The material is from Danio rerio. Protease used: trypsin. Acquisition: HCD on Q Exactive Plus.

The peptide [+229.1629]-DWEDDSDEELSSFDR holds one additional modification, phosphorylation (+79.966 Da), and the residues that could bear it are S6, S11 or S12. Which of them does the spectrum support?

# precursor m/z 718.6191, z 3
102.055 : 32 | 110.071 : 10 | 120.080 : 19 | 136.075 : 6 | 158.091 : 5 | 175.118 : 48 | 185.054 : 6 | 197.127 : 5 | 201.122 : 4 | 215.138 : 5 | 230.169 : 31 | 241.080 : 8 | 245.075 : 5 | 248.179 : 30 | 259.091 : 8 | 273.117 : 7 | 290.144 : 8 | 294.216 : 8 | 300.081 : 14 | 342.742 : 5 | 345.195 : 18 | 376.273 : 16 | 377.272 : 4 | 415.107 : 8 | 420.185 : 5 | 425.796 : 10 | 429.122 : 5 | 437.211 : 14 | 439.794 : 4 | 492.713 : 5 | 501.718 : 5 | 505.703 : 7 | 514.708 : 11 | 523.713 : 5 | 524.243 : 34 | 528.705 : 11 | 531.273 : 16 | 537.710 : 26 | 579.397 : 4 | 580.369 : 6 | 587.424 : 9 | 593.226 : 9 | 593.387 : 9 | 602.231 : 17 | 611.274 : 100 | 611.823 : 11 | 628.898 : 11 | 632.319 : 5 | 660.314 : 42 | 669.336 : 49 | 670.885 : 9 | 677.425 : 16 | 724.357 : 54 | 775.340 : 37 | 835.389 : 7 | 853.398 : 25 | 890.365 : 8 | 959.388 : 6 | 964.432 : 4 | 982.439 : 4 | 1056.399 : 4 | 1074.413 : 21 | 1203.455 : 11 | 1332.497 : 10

The site of modification is S6; the peptide is [+229.1629]-DWEDDS[+79.9663]DEELSSFDR. It is S6, and not S11, that fits y5 at 611.274, y6 at 724.357 and y7 at 853.398. y4 at 524.243, y5 at 611.274 and y6 at 724.357 can be matched with the modification on S6, but not with it on S12.

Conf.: 99%
Fragment matches: 175.118 y1; 290.144 y2; 437.211 y3; 524.243 y4; 611.274 y5; 724.357 y6; 853.398 y7; 982.439 y8; 345.195 b1; 531.273 b2; 660.314 b3; 775.340 b4; 890.365 b5; 158.091 y1-NH3; 273.117 y2-NH3; 420.185 y3-NH3; 835.389 y7-H2O; 964.432 y8-H2O; 959.388 b6-H3PO4; 1074.413 b7-H3PO4; 1203.455 b8-H3PO4; 1332.497 b9-H3PO4; 632.319 a3; 201.122 internal LS; 241.080 internal EE-H2O; 245.075 internal ED; 259.091 internal EE; 102.055 imm. E; 120.080 imm. F; 230.169 whole tag